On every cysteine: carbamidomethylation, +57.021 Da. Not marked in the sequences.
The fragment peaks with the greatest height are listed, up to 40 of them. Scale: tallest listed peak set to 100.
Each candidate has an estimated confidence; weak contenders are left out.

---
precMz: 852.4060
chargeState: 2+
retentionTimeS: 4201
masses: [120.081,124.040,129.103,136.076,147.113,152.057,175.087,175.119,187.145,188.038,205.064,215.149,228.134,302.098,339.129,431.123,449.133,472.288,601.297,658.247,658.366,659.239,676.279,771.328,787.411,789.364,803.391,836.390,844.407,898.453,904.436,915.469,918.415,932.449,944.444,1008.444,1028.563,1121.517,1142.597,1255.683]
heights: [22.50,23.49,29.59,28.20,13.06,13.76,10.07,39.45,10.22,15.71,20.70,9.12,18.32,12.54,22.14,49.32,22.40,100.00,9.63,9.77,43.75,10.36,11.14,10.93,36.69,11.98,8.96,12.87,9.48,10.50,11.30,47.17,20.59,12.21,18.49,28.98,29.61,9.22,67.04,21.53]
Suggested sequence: EDGM[Oxidation]INLQEWPTVR
Match confidence: 99%
Molecular formula: C73H114N20O25S; Mass error: -0.6 ppm; Intensity explained: 60%; Cleavages seen: 9 of 13; Source protein: Alkaline phosphatase (Esi_0016_0048, D7FLI4); Position in protein: 258-271; Measured neutral mass: 1702.797 Da; Peptide ends: one end was not made by the enzyme; Order not fixed by the main ion series: E1-G3, P11-V13
Peak labels: 175.119 -> y1; 205.064 -> internal-GM[Oxidation]; 228.134 -> internal-IN; 302.098 -> b3; 431.123 -> b4-H2O; 449.133 -> b4; 472.288 -> y4; 658.247 -> b6-H2O; 658.366 -> y5; 659.239 -> b6-NH3; 771.328 -> b7-H2O; 787.411 -> y6; 898.453 -> y7-NH3; 915.469 -> y7; 1028.563 -> y8; 1142.597 -> y9; 1255.683 -> y10

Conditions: Species: Ectocarpus siliculosus. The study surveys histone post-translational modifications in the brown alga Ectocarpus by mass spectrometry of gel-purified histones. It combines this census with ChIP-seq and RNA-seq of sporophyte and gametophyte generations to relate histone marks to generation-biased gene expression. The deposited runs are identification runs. Conditions of this sample: strain: Ec32; material: histones from isolated nuclei; extract: acid-extracted histones, SDS-PAGE gel band, protease digest. Proteins were cut into peptides with trypsin. Mass spectrometer Q Exactive HF-X, fragmentation HCD.